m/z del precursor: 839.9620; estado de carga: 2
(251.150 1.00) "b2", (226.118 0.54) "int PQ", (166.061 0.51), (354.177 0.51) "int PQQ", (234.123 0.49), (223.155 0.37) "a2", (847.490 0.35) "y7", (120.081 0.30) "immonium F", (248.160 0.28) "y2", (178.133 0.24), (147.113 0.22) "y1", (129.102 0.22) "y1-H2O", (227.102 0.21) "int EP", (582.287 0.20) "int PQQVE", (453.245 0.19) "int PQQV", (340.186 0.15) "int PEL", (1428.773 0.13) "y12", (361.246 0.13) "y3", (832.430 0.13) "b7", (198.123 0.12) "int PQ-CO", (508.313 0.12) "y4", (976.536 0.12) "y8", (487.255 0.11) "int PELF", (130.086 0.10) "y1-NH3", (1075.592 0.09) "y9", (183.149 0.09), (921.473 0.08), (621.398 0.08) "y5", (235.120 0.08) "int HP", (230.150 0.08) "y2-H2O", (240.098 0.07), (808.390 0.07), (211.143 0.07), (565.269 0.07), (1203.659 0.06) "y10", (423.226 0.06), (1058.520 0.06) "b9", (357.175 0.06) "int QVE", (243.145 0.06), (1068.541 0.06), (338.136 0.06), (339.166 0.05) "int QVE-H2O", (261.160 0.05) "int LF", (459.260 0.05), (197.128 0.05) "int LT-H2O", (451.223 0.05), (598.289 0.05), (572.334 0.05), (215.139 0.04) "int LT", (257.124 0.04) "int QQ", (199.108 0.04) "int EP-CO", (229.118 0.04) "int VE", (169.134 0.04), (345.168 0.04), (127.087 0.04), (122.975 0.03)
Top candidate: LHPQQVEPELFLTK
Estimated confidence: 0.99
Modifications: none
Elemental formula: C78H123N19O22
Monoisotopic mass: 1677.9090 Da
Cleavages seen: 10 of 13
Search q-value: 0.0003
From protein: Collagenase 3 (Mmp13, P23097)
Location: 306-319
Measured neutral mass: 1677.909 Da

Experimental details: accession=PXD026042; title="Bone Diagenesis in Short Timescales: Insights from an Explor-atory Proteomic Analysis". The sample material stems from Rattus rattus. Sample conditions: material: limb bone; extract: acid-insoluble guanidine hydrochloride extract. Proteolytic enzyme: trypsin. Instrument = Q Exactive HF.